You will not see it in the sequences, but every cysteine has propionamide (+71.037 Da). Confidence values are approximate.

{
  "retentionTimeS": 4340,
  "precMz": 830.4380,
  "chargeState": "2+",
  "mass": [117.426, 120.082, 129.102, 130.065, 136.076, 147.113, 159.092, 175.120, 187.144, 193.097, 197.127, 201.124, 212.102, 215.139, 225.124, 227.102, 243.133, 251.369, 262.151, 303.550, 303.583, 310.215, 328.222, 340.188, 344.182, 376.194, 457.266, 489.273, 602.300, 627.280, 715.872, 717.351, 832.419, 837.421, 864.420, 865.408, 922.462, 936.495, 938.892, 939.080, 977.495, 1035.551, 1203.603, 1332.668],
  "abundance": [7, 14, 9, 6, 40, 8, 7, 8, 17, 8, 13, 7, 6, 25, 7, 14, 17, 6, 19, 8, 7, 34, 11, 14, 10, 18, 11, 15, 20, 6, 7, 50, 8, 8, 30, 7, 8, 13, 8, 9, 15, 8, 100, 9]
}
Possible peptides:
* LTLEPEIFPAATDSR | confident, 99%
Modifications: none
Formula: C74H118N18O25
Error: +6.0 ppm
Explained intensity: 64%
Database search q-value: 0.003
Protein match: N-acyl-aliphatic-L-amino acid amidohydrolase (ACY1, F1MR63)
Residues: 353-367
Protein's organism: Bos taurus
Cleavage: one end was not made by the enzyme
Annotation:
175.120,y1
262.151,y2
717.351,y7
864.420,y8
977.495,y9
1203.603,y11
602.300,y11^2
215.139,b2
328.222,b3
457.266,b4
197.127,b2-H2O
310.215,b3-H2O
187.144,a2
225.124,internal LE-H2O
227.102,internal EP
243.133,internal LE
340.188,internal LEP
344.182,internal TLE
120.082,Imm-F

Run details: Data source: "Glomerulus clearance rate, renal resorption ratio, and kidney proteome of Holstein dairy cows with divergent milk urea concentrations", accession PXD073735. The sample originates from Bos taurus. Sample conditions: strain: German Holstein; material: kidney cortex and medulla; medium: total mixed ration, 15% crude protein. Enzyme: trypsin. MS instrument: Q Exactive HF.